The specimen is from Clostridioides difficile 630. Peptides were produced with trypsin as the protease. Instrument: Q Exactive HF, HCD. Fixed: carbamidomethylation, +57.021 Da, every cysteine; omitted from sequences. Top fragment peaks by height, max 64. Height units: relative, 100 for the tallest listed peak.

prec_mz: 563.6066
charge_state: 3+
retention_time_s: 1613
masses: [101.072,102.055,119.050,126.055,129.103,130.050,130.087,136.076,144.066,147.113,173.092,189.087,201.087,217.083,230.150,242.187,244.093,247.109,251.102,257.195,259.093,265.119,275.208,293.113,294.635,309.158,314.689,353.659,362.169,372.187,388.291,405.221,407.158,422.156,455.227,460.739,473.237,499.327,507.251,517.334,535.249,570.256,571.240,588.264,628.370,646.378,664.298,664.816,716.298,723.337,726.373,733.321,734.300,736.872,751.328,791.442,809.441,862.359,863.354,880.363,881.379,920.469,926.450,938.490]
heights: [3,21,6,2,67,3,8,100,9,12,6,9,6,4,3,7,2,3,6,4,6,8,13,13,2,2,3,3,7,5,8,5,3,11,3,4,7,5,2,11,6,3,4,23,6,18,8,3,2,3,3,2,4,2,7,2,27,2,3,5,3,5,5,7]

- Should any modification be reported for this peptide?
  None.

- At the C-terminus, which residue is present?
  The residue is lysine (K).

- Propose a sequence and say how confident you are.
    DTKQDYEYEELKK (confidence 99%)

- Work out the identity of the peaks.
  101.072: imm(Q), 102.055: imm(E), 129.103: y1-H2O, 130.087: y1-NH3, 136.076: imm(Y), 147.113: y1, 173.092: b3++, 189.087: a2, 217.083: b2, 230.150: internal TK, 242.187: internal LK, 244.093: internal QD, 259.093: internal EE, 265.119: internal YE-CO, 275.208: y2, 293.113: internal YE, 294.635: b5++, 314.689: y5-H2O++, 372.187: internal KQD, 388.291: y3, 405.221: y6++, 407.158: internal QDY, 422.156: internal EYE, 455.227: b4-H2O, 460.739: y7-H2O++, 473.237: b4, 499.327: y4-H2O, 517.334: y4, 535.249: internal KQDY, 570.256: b5-H2O, 571.240: b5-NH3, 588.264: b5, 628.370: y5-H2O, 646.378: y5, 664.298: y10-NH3++, 723.337: a6, 733.321: b6-H2O, 734.300: b6-NH3, 736.872: y11++, 751.328: b6, 791.442: y6-H2O, 809.441: y6, 862.359: b7-H2O, 863.354: b7-NH3, 880.363: b7, 920.469: y7-H2O, 938.490: y7

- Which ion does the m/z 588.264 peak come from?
  m/z 588.264 represents b5, namely the first 5 residues (DTKQD), charge 1+.

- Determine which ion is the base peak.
  It is imm(Y) at m/z 136.076: the immonium ion of tyrosine.